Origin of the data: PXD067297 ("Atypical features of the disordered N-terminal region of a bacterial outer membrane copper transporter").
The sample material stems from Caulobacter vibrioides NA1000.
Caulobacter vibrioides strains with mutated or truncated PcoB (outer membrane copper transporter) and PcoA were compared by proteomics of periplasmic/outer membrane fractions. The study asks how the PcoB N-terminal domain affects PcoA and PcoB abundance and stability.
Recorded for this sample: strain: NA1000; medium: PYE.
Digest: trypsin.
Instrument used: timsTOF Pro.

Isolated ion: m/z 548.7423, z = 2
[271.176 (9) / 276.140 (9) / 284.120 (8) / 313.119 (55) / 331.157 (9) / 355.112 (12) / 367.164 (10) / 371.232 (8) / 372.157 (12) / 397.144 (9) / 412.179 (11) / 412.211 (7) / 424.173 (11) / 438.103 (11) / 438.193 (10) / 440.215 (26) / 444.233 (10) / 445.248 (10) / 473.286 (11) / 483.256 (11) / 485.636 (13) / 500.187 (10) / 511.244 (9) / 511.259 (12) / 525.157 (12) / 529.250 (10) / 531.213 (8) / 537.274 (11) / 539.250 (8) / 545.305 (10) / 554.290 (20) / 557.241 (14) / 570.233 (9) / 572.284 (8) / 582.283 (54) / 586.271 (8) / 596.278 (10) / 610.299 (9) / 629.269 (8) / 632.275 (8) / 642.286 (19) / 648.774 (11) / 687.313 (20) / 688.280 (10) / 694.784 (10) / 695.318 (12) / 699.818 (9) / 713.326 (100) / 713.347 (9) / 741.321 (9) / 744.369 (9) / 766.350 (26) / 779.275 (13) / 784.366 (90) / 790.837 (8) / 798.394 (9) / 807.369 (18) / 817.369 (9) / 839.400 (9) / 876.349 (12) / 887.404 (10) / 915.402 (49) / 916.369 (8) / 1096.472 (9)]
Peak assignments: 313.12 = y2+ +MY, 284.12 = b3+ +APD, 412.18 = b5+ +AG, 511.24 = b6+ +V, 582.28 = b7+ +A, 713.33 = b8+ +M, 784.37 = b9+ +A, 915.40 = b10+ +M, 695.32 = b8-H2O+, 766.35 = b9-H2O+, 483.26 = a6+, 554.29 = a7+, 887.40 = a10+, 1096.47 = parent+
Candidates:
  APDAGVAMAMY | near certain
Modified residues: none | Elemental formula: C47H73N11O15S2 | Theoretical neutral mass: 1095.4729 Da | Error: -2.6 ppm | Intensity explained: 47% | Bonds covered: 7 of 10 | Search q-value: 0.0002 | Source protein: Isocitrate dehydrogenase [NADP] (CCNA_02607, A0A0H3C9I5) | Precursor neutral mass: 1095.470 Da